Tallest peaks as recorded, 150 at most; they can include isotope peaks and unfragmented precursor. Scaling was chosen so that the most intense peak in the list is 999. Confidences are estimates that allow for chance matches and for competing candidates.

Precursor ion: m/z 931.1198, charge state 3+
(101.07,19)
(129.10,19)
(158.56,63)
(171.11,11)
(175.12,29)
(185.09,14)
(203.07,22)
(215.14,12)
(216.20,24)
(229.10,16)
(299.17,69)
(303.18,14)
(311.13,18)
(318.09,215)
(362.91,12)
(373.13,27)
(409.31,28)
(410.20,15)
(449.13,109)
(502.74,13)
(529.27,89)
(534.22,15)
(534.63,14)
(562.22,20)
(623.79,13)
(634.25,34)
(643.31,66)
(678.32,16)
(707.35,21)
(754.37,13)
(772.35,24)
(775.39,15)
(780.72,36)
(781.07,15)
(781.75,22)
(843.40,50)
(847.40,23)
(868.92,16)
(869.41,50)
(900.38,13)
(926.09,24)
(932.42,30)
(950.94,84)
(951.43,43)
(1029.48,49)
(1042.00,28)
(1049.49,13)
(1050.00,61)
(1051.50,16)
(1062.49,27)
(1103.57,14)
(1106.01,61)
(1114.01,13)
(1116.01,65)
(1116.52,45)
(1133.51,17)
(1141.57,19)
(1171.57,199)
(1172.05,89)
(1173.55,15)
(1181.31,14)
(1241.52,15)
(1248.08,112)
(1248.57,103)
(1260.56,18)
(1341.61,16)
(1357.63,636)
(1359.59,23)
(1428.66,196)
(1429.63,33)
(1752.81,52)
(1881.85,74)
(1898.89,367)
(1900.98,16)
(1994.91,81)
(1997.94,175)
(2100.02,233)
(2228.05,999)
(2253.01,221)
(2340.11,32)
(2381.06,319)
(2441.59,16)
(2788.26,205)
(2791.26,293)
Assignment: EMTLLSSQSSSLVAPSGSVSAENPEQR (90%)
Chemical formula: C114H191N33O46S
Calculated mass: 2790.3342 Da
Mass error: +1.2 ppm
Intensity explained: 19%
From protein: Dynamin-binding protein (DNMBP, Q6XZF7)
Location: 754-780
Precursor neutral mass: 2790.338 Da
Order not fixed by the main ion series: E1-V13, G17-S20, P24-E25
Interpreted peaks: y1 +R = 175.12, y2 +Q = 303.18, y4 +PE = 529.27, y5 +N = 643.31, y6 +E = 772.35, y7 +A = 843.40, y11 = 1173.55, y12 +S = 1260.56, y13 +P = 1357.63, y14 +A = 1428.66, y21-H2O++ = 1050.00, b11-H2O = 1133.51, immonium Q = 101.07

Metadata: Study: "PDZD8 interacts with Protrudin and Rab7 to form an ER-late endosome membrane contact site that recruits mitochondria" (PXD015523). This sample is of Homo sapiens origin. Sample details: strain: HCT116; material: cells; treatment: DSP crosslinking; extract: immunoprecipitation, on-bead tryptic digest. Peptides were generated by digestion with trypsin. Measurements were performed with Q Exactive Plus as the instrument. Charge deconvolution was applied to those fragments whose charge was readable.